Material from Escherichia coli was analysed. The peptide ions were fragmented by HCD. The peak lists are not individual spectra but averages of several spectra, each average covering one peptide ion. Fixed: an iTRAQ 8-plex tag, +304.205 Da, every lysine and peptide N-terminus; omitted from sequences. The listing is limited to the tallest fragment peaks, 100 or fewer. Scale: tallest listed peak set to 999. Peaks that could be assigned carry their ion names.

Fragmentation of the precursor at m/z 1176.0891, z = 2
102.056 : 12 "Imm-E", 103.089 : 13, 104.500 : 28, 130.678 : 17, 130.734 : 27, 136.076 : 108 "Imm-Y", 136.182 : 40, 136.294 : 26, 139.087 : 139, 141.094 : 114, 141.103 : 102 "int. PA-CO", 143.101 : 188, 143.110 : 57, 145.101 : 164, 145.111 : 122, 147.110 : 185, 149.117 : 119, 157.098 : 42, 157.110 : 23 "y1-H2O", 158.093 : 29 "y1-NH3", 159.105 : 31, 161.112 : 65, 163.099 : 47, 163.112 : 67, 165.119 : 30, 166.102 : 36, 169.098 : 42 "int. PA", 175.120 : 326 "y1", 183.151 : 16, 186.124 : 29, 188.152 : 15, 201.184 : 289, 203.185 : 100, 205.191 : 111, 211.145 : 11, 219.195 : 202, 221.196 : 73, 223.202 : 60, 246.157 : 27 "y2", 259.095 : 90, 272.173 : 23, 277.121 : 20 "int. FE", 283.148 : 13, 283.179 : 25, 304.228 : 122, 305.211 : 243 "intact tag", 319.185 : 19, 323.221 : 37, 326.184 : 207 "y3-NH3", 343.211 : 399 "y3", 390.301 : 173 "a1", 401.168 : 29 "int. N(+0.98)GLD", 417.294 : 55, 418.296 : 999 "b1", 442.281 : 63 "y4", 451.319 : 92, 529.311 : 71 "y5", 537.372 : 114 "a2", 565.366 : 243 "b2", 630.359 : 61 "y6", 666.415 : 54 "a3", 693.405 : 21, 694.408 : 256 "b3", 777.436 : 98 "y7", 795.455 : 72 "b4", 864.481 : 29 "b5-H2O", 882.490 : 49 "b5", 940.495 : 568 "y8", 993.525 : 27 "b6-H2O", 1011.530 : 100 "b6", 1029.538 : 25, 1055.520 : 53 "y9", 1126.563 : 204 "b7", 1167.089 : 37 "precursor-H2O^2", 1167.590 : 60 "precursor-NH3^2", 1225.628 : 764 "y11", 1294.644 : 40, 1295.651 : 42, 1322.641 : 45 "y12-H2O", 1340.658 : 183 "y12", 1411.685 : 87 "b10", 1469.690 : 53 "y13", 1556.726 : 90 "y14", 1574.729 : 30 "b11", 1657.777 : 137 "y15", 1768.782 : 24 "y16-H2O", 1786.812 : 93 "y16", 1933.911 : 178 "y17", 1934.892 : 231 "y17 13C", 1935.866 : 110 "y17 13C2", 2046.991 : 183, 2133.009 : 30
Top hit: LFETSEN(+0.98)GLDYFTSVPAR
Match confidence: 99%
Mods: deamidation on N7; From protein: NADH-quinone oxidoreductase subunit G (nuoG, P33602); Stretches of unproven order: G8-L9